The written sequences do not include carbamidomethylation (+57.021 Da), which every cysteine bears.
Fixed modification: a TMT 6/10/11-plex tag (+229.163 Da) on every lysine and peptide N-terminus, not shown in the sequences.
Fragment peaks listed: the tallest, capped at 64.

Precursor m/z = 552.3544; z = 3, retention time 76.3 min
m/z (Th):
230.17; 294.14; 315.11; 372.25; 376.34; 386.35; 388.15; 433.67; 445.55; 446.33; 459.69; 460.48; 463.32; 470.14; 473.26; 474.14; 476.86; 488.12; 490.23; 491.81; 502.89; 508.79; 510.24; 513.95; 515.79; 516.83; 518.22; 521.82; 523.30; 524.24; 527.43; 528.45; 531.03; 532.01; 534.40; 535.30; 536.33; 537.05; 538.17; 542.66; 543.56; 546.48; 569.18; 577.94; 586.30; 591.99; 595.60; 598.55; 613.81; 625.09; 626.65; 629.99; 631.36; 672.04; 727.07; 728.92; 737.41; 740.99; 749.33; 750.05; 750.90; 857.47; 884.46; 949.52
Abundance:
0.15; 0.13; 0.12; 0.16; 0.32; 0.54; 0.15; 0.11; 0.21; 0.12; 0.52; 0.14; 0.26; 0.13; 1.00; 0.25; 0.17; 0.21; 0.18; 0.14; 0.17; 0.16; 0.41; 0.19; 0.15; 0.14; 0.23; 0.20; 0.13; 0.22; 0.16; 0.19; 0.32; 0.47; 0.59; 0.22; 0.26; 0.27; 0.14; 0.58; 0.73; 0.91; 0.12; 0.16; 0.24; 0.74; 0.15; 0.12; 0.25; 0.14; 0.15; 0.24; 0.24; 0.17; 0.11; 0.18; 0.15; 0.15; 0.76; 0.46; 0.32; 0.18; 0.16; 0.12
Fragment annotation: 376.34 = y1, 473.26 = y2, 737.41 = y4, 884.46 = y5, 386.35 = b3²⁺, 459.69 = b4²⁺, 510.24 = b5²⁺, 591.99 = b6²⁺, 546.48 = p-H2O³⁺, 474.14 = y2 iso1
Leading candidate: KALFTYPK (prob. 0.99)
PTMs: only the fixed ones; Theoretical neutral mass: 1654.0426 Da; Error: -0.8 ppm; Explained intensity: 29%; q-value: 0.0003; Protein match: Anaphase-promoting complex subunit 16 (ANAPC16, Q96DE5); Position in protein: 33-40; Organism: Homo sapiens; Measured neutral mass: 1654.041 Da; Order not shown by the fragments: K1-L3

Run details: Sample organism: Homo sapiens. Sample details: fraction: 17. Protease used: trypsin. Fragmentation by CID; spectra measured on Orbitrap Fusion Lumos. Fragment m/z values are accurate only to about 0.5.